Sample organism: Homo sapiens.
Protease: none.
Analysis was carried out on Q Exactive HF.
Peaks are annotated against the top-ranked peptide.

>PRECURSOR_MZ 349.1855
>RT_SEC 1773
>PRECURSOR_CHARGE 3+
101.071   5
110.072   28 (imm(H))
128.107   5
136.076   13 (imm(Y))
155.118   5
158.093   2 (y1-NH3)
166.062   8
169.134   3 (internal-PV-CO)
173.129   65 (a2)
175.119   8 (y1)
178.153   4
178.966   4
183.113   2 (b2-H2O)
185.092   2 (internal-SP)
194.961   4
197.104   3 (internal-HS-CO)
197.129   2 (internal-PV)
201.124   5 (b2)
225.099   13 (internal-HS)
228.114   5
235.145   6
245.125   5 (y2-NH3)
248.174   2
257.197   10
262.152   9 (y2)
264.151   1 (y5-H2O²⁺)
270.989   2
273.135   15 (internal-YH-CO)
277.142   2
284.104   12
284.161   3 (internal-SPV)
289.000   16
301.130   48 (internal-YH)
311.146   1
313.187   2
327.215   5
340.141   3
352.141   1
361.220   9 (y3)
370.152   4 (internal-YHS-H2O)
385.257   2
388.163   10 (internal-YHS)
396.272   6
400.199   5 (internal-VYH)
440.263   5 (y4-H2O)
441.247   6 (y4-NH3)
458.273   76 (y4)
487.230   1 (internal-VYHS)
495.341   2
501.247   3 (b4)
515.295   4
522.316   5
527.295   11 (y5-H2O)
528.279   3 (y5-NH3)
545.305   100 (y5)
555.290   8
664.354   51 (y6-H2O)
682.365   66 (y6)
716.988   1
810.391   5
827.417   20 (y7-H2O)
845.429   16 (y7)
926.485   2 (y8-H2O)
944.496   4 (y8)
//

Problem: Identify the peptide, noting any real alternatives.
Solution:
  TVYHSPVSR, probability 99%